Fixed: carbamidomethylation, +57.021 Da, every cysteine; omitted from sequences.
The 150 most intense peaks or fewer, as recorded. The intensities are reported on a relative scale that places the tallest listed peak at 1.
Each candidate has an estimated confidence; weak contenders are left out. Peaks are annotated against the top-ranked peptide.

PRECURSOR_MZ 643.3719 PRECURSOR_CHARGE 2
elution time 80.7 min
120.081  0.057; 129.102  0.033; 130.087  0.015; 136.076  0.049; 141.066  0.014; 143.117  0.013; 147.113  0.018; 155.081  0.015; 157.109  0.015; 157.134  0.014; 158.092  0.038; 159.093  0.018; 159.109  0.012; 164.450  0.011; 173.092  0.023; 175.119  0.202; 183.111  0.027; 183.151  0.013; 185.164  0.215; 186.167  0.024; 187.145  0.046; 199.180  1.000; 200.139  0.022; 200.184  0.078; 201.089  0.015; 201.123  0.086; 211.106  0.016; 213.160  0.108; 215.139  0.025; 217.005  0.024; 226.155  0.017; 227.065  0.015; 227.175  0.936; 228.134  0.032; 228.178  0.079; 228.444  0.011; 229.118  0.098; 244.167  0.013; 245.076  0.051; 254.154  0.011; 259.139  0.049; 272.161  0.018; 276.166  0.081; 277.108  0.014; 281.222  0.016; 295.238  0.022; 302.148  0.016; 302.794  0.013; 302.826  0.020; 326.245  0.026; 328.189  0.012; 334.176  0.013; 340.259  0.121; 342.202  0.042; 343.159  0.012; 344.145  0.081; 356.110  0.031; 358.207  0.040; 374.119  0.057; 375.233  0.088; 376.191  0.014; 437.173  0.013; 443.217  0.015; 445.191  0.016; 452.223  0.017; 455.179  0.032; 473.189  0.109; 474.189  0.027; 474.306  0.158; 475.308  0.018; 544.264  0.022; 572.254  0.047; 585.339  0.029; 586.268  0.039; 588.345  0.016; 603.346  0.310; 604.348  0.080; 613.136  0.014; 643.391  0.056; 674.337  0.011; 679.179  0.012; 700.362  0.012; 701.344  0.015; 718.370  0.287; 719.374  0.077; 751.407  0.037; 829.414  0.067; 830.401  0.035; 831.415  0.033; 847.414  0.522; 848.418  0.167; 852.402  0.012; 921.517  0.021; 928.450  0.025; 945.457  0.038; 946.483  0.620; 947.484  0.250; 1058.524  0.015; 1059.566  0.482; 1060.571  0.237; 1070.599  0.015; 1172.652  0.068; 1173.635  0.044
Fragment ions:
  175.119 y1
  276.166 y2
  375.233 y3
  474.306 y4
  603.346 y5
  718.370 y6
  847.414 y7
  946.483 y8
  1059.566 y9
  1172.652 y10
  227.175 b2
  340.259 b3
  157.109 y1-H2O
  158.092 y1-NH3
  259.139 y2-NH3
  358.207 y3-NH3
  585.339 y5-H2O
  700.362 y6-H2O
  701.344 y6-NH3
  199.180 a2
  183.111 int VT-H2O
  185.164 int IV-CO
  201.123 int VT
  211.106 int VE-H2O
  213.160 int IV
  227.065 int ED-H2O
  229.118 int VE
  245.076 int ED
  326.245 int LIV
  342.202 int IVE
  344.145 int VED
  356.110 int EDE-H2O
  374.119 int EDE
  473.189 int VEDE
  186.167 int IV-CO M+1
  200.184 a2 M+1
  228.178 b2 M+1
  474.189 int VEDE M+1
  475.308 y4 M+1
  604.348 y5 M+1
  719.374 y6 M+1
  848.418 y7 M+1
  947.484 y8 M+1
  1060.571 y9 M+1
Leading candidate: ILIVEDEVVTR (prob. 99%)
PTMs: none
Precursor error: +0.3 ppm
Explained intensity: 84%
Cleavages seen: 10 of 10
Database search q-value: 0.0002
Protein: Aerobic respiration control protein ArcA (arcA, B4EY55)
Location: 6-16
Organism: Proteus mirabilis
Observed mass: 1284.729 Da
Specificity: one end was not made by the enzyme
Residues the ladder does not order: none

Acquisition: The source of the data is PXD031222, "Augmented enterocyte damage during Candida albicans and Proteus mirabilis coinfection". The study covers Candida albicans and Proteus mirabilis HI4320. Conditions of this sample: strain: HI4320; medium: KBM cell culture medium; treatment: none (unconditioned medium); time: 5 h. The digestion used trypsin. Analysis was carried out on Q Exactive HF.